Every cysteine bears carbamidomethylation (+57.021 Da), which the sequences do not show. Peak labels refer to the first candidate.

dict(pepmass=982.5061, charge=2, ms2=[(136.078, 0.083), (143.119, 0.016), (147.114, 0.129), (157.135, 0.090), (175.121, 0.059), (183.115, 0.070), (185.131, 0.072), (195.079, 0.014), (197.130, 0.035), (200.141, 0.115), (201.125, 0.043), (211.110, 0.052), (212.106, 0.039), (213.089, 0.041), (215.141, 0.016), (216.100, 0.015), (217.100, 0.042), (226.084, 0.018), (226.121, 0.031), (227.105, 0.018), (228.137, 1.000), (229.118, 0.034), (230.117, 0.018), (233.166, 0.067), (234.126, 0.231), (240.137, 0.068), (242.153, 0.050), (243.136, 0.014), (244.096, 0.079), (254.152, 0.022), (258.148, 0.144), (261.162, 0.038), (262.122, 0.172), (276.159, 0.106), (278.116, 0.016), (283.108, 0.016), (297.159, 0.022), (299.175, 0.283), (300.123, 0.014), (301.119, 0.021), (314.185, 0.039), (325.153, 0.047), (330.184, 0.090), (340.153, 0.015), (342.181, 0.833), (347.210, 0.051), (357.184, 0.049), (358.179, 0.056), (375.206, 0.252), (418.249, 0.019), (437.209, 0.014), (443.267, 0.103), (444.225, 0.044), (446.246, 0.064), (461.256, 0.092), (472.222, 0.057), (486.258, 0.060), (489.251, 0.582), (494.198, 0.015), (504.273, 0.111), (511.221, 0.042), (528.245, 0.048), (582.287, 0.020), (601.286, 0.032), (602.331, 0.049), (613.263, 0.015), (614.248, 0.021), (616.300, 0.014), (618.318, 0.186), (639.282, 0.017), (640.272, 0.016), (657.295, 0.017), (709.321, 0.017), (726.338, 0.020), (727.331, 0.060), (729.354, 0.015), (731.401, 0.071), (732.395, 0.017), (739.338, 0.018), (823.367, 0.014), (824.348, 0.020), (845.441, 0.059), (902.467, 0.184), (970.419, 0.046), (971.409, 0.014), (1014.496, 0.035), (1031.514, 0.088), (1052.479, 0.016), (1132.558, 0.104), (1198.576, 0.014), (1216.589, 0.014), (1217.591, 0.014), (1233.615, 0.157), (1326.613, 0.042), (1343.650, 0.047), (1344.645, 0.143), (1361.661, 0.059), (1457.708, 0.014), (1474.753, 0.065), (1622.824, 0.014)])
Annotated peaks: none made
Sequences that fit: no confident match
Precursor neutral mass: 1962.998 Da

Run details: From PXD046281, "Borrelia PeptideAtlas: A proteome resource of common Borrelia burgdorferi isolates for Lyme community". Organism(s): Borreliella burgdorferi. The sample: strain: B31; time: stationary phase; method: Q Exactive.